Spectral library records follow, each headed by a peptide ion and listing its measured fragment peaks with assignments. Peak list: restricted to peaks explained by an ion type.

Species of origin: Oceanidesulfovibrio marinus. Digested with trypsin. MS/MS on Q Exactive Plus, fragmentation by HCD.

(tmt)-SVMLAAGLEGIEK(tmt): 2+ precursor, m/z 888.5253
230.17 100 cleaved tag
317.20 17 b1
376.27 60 y1
388.27 6 a2
416.27 24 b2
505.32 20 y2
547.31 27 b3
618.40 16 y3
660.39 34 b4
675.42 22 y4
731.43 29 b5
802.47 22 b6
804.46 13 y5
859.49 10 b7
879.51 17 precursor-H2O^2+
972.58 9 b8
974.57 23 y7
1045.61 20 y8
1101.62 9 b9
1116.64 20 y9
1229.73 9 y10
1360.77 9 y11
1400.75 6 b12
Estimated confidence: 99%

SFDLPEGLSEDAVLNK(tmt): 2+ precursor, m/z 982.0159
120.08 5 F immonium
199.11 7 int PE-CO
201.12 4 int LS
207.11 19 a2
227.10 14 int PE
230.17 16 cleaved tag
235.11 20 b2
263.10 4 int FD
284.12 17 int PEG
350.13 100 b3
376.27 25 y1
397.21 12 int LPEG
435.22 6 a4
463.22 5 b4
484.24 5 int PEGLS
490.32 33 y2
603.40 43 y3
613.29 4 int PEGLSE
702.47 17 y4
741.90 6 y12-H2O^2+
746.33 4 b7
750.91 30 y12^2+
773.51 18 y5
807.45 4 y13^2+
807.95 4 y13^2+ M+1
888.54 15 y6
1017.58 11 y7
1104.61 34 y8
1217.69 4 y9
1274.72 14 y10
1403.76 4 y11
1483.79 3 y12-NH3
1500.81 25 y12
Estimated confidence: 99%

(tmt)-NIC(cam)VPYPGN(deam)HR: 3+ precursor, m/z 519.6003
110.07 31 H immonium
112.09 7 R-NH3 immonium
133.04 17 C(cam) immonium
136.08 12 Y immonium
158.09 15 y1-NH3
175.12 53 y1
230.17 32 cleaved tag
291.14 15 y5^2+
294.17 6 y2-H2O
312.18 100 y2
344.21 11 b1
427.20 5 y3
457.30 18 b2
581.28 35 y5
617.33 44 b3
688.40 6 a4
716.39 28 b4
841.39 12 y7
Estimated confidence: 99%